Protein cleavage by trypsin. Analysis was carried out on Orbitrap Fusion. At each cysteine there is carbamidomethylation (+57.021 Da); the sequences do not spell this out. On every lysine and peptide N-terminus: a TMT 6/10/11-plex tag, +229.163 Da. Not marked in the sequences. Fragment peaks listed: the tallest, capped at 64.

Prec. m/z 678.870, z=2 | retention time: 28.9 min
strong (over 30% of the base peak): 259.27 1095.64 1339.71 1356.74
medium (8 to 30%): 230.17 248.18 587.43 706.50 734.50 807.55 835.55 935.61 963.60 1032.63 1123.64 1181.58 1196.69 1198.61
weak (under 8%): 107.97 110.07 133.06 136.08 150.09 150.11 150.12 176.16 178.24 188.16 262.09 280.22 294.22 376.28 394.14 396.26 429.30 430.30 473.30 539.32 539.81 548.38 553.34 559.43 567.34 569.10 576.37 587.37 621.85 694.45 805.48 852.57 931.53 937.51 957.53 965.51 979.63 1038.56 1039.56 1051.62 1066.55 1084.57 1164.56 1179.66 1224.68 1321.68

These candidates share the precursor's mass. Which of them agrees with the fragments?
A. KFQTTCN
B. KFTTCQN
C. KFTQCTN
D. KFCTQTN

Final answer: C, KFTQCTN. Matched b and y ions stand at 6 for A, 5 for B, 8 for C and 5 for D.

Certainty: fairly high, 95%
Ions assigned: [(133.06, "y1"), (394.14, "y3"), (587.43, "b1"), (734.50, "b2"), (835.55, "b3"), (963.60, "b4"), (1123.64, "b5"), (1224.68, "b6"), (473.30, "b4-H2O²⁺"), (559.43, "a1"), (706.50, "a2"), (807.55, "a3"), (935.61, "a4"), (1095.64, "a5"), (1196.69, "a6"), (1356.74, "precursor"), (230.17, "whole tag")]